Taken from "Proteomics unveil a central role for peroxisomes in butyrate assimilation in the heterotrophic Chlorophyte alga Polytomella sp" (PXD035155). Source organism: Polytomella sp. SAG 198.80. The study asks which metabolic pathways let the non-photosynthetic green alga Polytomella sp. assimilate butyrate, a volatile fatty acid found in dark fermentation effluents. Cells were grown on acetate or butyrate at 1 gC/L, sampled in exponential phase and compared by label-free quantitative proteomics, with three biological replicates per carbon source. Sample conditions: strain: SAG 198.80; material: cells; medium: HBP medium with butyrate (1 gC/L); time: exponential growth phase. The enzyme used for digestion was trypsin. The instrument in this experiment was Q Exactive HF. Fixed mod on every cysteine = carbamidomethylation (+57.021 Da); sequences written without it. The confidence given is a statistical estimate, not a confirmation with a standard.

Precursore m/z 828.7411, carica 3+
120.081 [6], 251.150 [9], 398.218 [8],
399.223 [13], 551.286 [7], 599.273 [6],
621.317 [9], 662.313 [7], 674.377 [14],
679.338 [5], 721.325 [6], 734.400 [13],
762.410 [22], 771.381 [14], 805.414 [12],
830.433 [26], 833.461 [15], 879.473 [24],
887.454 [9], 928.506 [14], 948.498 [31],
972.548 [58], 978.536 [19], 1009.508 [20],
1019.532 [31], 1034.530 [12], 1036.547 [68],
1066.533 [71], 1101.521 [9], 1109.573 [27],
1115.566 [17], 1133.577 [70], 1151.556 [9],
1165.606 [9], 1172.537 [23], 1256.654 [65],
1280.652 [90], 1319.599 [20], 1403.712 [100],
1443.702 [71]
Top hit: EKLVDTN[+0.9840]GAGDAFVGGFMSQLAAGK
Confidence in the match: 0.75
Also possible: something unlisted 0.25
Observed mass: 2483.201 Da
Labelled peaks: 1066.533: y11, 1172.537: b12, 1009.508: y10, 1319.599: b13, 674.377: y7, 805.414: y8, 1165.606: y12, 1101.521: b11, 120.081: Imm-F